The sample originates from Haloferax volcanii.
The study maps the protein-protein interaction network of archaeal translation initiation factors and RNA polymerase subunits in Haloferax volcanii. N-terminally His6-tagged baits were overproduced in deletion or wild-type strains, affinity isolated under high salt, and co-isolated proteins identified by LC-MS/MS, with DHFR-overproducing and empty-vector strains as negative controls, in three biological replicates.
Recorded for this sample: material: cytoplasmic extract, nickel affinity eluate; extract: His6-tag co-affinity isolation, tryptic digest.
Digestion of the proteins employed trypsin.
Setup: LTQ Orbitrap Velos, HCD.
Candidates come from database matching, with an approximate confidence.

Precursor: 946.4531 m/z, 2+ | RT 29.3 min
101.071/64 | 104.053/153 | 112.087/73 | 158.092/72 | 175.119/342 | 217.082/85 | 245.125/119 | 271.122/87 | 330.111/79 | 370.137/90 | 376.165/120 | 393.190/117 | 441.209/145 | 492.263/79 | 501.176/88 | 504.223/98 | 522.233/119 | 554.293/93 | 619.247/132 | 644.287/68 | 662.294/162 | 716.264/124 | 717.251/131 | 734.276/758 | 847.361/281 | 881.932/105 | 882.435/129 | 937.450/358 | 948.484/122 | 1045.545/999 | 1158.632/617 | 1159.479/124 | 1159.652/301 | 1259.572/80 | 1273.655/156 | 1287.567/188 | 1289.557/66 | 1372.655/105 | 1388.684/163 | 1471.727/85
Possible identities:
1. ESMRDDLPGSAQIVMSR (confident, 99%)
PTMs: none
Formula: C76H130N24O28S2
Calculated mass: 1890.8928 Da
Explained intensity: 83%
Backbone bonds with an ion: 11 of 16
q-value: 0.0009
Protein match: Dihydrofolate reductase HdrA (hdrA, P15093)
Residues: 50-66
Organism: Haloferax volcanii
Precursor neutral mass: 1890.892 Da
Peptide ends: one end was not made by the enzyme
Order not shown by the fragments: M3-R4, G9-Q12, M15-S16
What each peak is:
mz,ion
1045.545,y10
734.276,b6
1158.632,y11
937.450,precursor-H2O++
175.119,y1
847.361,b7
1287.567,b12
1388.684,y13
1273.655,y12
104.053,Imm-M
441.209,PGSAQ internal
619.247,b5
717.251,b6-NH3
882.435,y16++ iso1
716.264,b6-H2O
948.484,y9
376.165,y3-NH3
245.125,y2-NH3
393.190,y3
881.932,y16++
504.223,b4
554.293,PGSAQI internal
217.082,b2
1259.572,a12
330.111,b3-H2O
492.263,y4
112.087,Imm-R-NH3
158.092,y1-NH3
644.287,b12++
101.071,Imm-Q